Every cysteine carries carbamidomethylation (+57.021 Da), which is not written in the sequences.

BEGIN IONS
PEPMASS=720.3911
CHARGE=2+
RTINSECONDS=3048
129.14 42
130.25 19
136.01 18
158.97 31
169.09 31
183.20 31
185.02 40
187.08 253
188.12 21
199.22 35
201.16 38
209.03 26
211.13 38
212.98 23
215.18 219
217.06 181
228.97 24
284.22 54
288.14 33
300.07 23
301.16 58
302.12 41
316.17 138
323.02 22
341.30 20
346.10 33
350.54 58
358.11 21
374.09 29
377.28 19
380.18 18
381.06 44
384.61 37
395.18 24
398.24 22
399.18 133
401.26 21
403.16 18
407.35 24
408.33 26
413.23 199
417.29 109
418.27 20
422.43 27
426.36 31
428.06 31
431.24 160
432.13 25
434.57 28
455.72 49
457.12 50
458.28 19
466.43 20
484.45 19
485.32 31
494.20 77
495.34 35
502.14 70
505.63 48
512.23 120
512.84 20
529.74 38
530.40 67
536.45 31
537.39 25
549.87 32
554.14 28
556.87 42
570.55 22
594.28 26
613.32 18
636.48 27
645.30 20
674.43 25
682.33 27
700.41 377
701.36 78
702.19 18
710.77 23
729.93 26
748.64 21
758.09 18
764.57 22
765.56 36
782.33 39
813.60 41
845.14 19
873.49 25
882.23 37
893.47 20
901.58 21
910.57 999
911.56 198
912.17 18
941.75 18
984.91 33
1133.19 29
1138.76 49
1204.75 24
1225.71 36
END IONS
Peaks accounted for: y4 (417.29) | y7 (700.41) | y9 (910.57) | y12 (1225.71) | b2 (215.18) | b4 (431.24) | b5 (530.40) | y1-H2O (129.14) | y7-H2O (682.33) | y9-NH3 (893.47) | b3-H2O (284.22) | b4-H2O (413.23) | b5-H2O (512.23) | a2 (187.08) | y4 13C (418.27) | b4 13C (432.13) | y7 13C (701.36) | y9 13C (911.56)
Proposed peptides:
* TISEVPLPGEAAQK (very high)
Modified residues: none
Formula: C63H106N16O22
Bond coverage: 5 of 13
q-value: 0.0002
Order taken from the database: T1-I2, S3-E4, P6-L7, P8-E10, A11-K14

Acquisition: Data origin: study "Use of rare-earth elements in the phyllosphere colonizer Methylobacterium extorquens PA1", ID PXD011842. The sample comes from Methylorubrum extorquens PA1. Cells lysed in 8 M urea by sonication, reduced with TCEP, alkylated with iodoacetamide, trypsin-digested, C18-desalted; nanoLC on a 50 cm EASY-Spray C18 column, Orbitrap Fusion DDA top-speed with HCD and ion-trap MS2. Protein digestion was performed with trypsin. Spectra from Orbitrap Fusion, fragmentation method HCD. The fragment scans are low resolution (about ±0.5 m/z).